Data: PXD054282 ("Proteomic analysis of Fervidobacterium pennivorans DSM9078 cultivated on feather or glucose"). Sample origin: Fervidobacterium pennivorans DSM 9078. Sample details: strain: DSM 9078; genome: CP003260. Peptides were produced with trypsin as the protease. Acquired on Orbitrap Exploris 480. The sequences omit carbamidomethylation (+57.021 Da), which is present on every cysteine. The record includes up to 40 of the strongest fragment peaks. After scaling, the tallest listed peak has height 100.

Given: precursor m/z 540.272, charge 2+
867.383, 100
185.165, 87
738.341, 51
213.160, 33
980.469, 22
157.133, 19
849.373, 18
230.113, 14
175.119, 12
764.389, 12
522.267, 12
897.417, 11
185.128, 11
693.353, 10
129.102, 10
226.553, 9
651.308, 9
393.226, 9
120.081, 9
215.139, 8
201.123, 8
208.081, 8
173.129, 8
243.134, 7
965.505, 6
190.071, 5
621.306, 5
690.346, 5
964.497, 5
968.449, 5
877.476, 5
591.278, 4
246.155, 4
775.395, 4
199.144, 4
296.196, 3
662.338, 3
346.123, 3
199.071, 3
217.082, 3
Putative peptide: VIFEENNSK
Conf.: 85%
Could also be: VIEFENNSK (5%)
Modifications: none; Organism: Fervidobacterium pennivorans; Neutral mass: 1078.529 Da
Matched peaks, taking the likeliest candidate:
120.081 F immonium
129.102 y1-18
185.165 a2
213.160 b2
591.278 y5
849.373 y7-18
867.383 y7
980.469 y8